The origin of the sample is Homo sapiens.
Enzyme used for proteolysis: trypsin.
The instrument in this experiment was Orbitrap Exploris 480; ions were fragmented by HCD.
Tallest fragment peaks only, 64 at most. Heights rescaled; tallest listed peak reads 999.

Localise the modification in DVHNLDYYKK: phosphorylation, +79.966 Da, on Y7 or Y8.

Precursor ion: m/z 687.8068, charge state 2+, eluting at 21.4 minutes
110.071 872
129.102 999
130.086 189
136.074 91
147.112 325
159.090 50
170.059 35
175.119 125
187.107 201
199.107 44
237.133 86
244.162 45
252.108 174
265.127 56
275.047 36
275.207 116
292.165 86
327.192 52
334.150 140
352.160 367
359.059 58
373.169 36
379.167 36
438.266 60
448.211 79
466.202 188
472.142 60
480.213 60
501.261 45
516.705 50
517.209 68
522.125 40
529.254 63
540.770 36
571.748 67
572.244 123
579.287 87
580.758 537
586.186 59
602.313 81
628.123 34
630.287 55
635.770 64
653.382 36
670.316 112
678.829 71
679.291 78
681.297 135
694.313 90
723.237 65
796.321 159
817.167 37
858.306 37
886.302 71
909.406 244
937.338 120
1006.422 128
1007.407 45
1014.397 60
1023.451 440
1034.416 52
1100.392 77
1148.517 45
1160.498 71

Result: site Y7, DVHNLDY[Phospho]YKK. Fits Y7, not Y8: y3 at 438.266 and b7 at 937.338.

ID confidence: confident
Peak assignments: {"y1": 147.112, "y2": 275.207, "y3": 438.266, "y4": 681.297, "y5": 796.321, "y6": 909.406, "y7": 1023.451, "y8": 1160.498, "y8^2": 580.758, "y9^2": 630.287, "b3": 352.160, "b4": 466.202, "b5": 579.287, "b6": 694.313, "b7": 937.338, "b8": 1100.392, "y1-H2O": 129.102, "y1-NH3": 130.086, "y7-NH3": 1006.422, "y8-H2O^2": 571.748, "y8-NH3^2": 572.244, "b3-H2O": 334.150, "a2": 187.107, "p-NH3^2": 679.291, "int VH": 237.133, "int HN": 252.108, "int YK": 292.165, "int LDY[Phospho]": 472.142, "int DY[Phospho]Y": 522.125, "int NLDY[Phospho]": 586.186, "imm. H": 110.071, "imm. Y": 136.074}